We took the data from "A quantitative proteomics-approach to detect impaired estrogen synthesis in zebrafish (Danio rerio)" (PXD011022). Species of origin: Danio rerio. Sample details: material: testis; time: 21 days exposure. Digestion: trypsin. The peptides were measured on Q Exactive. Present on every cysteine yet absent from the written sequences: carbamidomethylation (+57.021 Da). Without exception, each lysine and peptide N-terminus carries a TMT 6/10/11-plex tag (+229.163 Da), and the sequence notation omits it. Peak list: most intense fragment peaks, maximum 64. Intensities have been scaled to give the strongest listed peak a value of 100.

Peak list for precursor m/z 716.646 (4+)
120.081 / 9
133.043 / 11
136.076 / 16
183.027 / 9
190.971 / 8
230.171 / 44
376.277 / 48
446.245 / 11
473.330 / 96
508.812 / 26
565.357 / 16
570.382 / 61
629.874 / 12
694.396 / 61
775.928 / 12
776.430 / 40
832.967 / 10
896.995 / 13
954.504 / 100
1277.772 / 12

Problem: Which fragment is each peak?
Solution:
| m/z | ion |
|---|---|
| 376.277 | y1 +K |
| 473.330 | y2 +P |
| 570.382 | y3 +P |
| 446.245 | b2 +TD |
| 508.812 | b5++ +VNK |
| 565.357 | b6++ +I |
| 629.874 | b7++ +E |
| 694.396 | b8++ +E |
| 775.928 | b9++ +Y |
| 896.995 | b11++ +LE |
| 954.504 | b12++ +D |
| 133.043 | imm(C(cam)) |
| 136.076 | imm(Y) |
| 230.171 | cleaved tag |

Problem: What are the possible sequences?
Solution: TDVNKIEEYLEDILCPPK, 99%

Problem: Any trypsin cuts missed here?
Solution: 1: after K5.

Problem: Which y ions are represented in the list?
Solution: y1, y2 and y3.